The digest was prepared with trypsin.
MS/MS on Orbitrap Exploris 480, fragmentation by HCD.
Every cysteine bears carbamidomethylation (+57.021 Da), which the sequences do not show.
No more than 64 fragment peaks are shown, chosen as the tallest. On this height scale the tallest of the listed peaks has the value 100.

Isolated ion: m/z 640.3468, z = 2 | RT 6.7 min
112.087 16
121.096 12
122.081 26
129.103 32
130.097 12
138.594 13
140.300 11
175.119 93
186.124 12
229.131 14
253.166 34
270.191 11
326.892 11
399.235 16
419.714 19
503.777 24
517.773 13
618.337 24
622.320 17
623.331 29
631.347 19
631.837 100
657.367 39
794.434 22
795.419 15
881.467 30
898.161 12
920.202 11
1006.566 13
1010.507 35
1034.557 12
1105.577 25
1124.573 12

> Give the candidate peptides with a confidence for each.
LRESHGTGPVAR - very high

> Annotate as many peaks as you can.
175.119: y1, 657.367: y7, 794.434: y8, 881.467: y9, 1010.507: y10, 270.191: b2, 399.235: b3, 623.331: b5, 419.714: b8(2+), 1034.557: b10, 517.773: b10(2+), 1105.577: b11, 229.131: y2-17, 253.166: b2-17, 631.347: parent-18(2+), 631.837: parent-17(2+), 112.087: imm(R-17)

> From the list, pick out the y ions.
y1, y7, y8, y9 and y10.

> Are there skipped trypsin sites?
1 in total, after R2.